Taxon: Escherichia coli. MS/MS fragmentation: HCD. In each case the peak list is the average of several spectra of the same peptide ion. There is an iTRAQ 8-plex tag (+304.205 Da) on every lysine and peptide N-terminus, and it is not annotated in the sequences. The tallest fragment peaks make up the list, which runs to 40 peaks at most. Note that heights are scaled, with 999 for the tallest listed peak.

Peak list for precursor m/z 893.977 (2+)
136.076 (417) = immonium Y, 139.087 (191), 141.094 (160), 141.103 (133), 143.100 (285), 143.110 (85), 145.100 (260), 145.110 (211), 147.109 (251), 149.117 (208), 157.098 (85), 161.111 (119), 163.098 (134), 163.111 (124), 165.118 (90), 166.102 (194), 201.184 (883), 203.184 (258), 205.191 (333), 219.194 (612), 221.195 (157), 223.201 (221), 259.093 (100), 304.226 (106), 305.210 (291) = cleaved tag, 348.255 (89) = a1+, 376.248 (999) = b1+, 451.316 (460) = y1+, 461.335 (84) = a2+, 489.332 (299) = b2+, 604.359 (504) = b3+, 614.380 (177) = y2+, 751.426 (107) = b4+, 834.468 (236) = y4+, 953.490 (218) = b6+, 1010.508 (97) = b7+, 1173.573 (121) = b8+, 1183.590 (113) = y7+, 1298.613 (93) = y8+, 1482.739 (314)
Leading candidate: AIDFSDGYYK (prob. 99%)
Modifications: only the fixed ones
Elemental formula: C69[13C]14H123N17[15N]2O24
Intensity explained: 44%
From protein: Glutamine-binding periplasmic protein (glnH, P0AEQ3)
Position in protein: 100-109
Organism: Escherichia coli